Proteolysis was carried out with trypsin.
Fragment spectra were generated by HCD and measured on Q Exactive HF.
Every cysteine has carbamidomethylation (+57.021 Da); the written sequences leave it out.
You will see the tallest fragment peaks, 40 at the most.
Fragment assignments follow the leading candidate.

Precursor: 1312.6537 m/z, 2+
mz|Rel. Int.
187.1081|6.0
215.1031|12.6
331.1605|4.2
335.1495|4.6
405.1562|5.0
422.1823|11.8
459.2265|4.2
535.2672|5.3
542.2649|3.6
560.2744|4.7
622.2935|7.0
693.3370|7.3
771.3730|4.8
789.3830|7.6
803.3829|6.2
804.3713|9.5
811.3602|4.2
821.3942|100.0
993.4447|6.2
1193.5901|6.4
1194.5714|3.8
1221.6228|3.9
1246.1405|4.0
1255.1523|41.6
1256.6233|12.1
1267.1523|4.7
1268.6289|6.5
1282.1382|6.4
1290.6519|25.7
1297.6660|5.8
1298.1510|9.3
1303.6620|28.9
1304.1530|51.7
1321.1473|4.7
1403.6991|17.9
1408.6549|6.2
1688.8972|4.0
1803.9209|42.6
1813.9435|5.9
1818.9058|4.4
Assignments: int. VS at 187.1081, int. TQT at 331.1605, y2 at 335.1495, y3-NH3 at 405.1562, y3 at 422.1823, y4 at 535.2672, y5 at 622.2935, y6 at 693.3370, y7-H2O at 803.3829, y7-NH3 at 804.3713, y7 at 821.3942, y9 at 993.4447, p-H2O++ at 1303.6620, p-NH3++ at 1304.1530, b16 at 1688.8972, b17 at 1803.9209
Leading candidate: DILMTQTPLSLPVSLGDQASISCR with a sodium ion in place of a proton (+21.982 Da) (unlocalised)
Chance of being right: 40%
Observed mass: 2623.293 Da